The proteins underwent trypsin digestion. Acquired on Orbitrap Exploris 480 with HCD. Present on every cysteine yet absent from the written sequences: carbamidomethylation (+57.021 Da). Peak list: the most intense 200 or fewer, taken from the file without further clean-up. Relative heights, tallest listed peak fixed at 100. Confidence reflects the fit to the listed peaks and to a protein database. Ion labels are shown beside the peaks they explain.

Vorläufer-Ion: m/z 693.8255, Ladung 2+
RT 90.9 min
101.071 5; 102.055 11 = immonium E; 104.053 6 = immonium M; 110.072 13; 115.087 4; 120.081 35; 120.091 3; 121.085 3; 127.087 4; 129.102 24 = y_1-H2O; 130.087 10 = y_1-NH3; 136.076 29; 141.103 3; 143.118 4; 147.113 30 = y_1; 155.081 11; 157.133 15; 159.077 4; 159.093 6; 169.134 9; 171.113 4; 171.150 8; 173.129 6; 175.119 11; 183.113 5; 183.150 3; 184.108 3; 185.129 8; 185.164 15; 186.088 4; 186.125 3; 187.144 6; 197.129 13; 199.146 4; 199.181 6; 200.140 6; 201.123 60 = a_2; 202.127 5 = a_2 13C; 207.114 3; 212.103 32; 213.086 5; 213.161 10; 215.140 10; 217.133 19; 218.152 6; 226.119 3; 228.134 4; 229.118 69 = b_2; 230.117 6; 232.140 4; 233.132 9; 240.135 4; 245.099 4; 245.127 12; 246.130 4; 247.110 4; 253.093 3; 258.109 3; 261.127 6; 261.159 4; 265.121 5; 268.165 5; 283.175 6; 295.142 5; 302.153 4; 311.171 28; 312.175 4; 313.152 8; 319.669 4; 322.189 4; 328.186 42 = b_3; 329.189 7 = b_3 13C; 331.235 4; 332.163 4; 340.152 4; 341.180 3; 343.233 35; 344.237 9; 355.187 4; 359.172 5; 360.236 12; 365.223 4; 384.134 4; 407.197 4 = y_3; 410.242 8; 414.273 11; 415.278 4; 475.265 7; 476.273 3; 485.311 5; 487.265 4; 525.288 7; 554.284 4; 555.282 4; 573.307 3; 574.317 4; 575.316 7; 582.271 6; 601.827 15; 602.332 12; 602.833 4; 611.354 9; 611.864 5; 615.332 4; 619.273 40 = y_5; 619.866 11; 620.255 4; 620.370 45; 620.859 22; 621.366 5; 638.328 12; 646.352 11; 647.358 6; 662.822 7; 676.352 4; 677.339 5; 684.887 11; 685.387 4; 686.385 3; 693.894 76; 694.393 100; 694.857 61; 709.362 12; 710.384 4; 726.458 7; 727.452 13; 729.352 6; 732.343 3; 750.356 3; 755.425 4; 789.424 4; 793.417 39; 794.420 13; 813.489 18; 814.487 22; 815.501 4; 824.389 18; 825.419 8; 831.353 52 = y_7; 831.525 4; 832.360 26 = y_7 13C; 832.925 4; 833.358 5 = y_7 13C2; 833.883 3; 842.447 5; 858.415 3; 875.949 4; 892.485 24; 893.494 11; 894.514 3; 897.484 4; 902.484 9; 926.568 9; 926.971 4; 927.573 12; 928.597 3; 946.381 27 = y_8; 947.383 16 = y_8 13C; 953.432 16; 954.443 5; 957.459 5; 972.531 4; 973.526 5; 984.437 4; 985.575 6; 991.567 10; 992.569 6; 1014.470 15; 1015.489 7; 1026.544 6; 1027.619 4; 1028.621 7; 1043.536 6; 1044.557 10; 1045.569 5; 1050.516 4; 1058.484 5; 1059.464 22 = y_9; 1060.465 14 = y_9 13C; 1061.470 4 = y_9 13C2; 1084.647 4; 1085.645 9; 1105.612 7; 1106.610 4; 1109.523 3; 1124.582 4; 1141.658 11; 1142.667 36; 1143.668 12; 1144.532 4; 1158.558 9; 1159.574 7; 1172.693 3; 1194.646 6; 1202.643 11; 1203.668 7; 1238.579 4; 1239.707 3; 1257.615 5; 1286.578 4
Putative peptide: DIVIDPDPDMEK (almost certain, 99%)
Chemical formula: C59H95N13O23S
Monoisotopic mass: 1385.6384 Da
Precursor mass error: -1.4 ppm
Share of listed intensity explained: 22%
Bonds covered: 7 of 11
Measured neutral mass: 1385.636 Da
Residues whose order the peaks leave open: D1-I2, P6-D7, P8-D9, M10-E11
Likely also present: FPGGTLSGALAAPVK (2+, m/z 693.39): b_2 245.127, y_3 343.233, b_4 359.172, y_4 414.273, y_5 485.311, y_10 926.568, y_11 1027.619, y_13 1141.658